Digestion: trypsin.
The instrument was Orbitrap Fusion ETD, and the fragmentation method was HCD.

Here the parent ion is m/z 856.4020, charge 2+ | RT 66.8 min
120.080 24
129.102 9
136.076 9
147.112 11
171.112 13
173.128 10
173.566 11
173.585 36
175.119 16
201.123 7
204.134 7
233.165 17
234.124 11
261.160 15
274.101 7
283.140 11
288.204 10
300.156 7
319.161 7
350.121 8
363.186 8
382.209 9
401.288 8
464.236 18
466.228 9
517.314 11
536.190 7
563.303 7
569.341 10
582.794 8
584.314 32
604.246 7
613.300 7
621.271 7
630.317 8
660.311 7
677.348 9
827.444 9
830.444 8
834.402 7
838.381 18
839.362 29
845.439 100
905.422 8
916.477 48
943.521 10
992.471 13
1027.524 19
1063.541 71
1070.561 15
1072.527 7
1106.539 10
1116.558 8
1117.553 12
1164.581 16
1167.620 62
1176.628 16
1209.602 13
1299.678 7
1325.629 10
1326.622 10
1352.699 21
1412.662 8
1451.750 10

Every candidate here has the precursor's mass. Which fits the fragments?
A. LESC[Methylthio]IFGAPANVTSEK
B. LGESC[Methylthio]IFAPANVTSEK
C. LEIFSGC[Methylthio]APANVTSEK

Answer B: LGESC[Methylthio]IFAPANVTSEK. A count of matched b and y ions gives 7 for A, 14 for B and 7 for C.

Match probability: 0.99
Peak labels:
m/z 120.08: F immonium
m/z 129.10: y1-H2O
m/z 147.11: y1
m/z 171.11: b2
m/z 274.10: GES internal
m/z 283.14: PAN internal
m/z 300.16: b3
m/z 350.12: SC[Methylthio]I internal
m/z 363.19: y3
m/z 382.21: PANV internal
m/z 464.24: y4
m/z 536.19: b5
m/z 563.30: y5
m/z 660.31: y6-NH3
m/z 677.35: y6
m/z 845.44: y8
m/z 916.48: y9
m/z 1063.54: y10
m/z 1176.63: y11
m/z 1325.63: y12
m/z 1326.62: y12 M+1
m/z 1412.66: y13